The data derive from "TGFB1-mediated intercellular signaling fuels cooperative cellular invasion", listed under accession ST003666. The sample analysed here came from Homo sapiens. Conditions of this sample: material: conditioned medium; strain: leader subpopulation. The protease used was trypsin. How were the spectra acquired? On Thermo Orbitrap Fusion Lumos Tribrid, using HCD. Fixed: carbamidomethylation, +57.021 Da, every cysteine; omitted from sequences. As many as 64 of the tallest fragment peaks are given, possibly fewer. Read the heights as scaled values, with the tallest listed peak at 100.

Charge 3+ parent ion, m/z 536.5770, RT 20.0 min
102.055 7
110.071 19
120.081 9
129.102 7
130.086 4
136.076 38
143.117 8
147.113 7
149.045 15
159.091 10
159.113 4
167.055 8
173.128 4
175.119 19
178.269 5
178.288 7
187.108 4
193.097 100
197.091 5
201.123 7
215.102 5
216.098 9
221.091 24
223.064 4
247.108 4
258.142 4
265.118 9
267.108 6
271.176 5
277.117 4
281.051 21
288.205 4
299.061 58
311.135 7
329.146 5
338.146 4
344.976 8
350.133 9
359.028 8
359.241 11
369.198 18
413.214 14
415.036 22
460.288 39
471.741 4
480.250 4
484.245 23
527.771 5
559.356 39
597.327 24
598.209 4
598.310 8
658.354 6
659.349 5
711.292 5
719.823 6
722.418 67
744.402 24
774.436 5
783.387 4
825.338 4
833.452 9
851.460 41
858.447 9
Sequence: HTDDELNWLDHGR
Confidence: uncertain
Precursor neutral mass: 1606.709 Da
Marked peaks: 102.055 is imm. E, 110.071 is imm. H, 159.091 is imm. W, 175.119 is y1, 369.198 is y3, 598.209 is b5, 711.292 is b6, 783.387 is y6, 825.338 is b7